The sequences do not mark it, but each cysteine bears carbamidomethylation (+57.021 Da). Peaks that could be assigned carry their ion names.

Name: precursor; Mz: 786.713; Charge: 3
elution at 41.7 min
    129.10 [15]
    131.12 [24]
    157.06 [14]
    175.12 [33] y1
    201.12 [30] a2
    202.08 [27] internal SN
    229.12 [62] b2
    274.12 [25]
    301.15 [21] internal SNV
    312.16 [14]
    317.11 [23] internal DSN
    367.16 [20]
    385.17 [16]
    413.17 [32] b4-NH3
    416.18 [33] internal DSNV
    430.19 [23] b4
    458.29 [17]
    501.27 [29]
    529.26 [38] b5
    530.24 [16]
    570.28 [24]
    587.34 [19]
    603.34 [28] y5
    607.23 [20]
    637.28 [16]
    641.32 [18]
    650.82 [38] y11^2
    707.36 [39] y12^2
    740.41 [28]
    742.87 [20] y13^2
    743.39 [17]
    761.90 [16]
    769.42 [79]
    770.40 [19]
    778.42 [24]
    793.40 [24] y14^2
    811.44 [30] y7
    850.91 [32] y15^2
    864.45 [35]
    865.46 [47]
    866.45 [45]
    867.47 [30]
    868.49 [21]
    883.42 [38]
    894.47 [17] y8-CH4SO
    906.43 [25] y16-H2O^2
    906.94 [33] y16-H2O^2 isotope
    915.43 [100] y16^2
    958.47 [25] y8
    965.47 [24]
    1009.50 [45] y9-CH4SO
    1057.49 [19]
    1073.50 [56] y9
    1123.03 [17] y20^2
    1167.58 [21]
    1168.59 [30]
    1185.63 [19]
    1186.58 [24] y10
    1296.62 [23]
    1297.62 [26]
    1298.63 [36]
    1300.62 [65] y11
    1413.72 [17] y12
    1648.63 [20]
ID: IDSNVEDTALNIDM[+15.9949]AHSELVR [confident, 99%]
Molecular formula: C97H160N28O38S | Matched intensity: 51% | Bond coverage: 15 of 20 | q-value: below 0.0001 | Source protein: Putative syntaxin-5 (syx-5, Q20797) | Protein positions: 362-382 | Precursor neutral mass: 2357.117 Da | Order taken from the database: S3-N4, A15-H16, S17-V20

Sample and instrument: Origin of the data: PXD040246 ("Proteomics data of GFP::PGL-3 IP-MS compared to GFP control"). This one is from Caenorhabditis elegans. The sample: material: embryos; treatment: heat stress (26 °C); extract: GFP-Trap immunoprecipitation. Proteolysis: trypsin. Data were collected with HCD fragmentation on Orbitrap Exploris 480.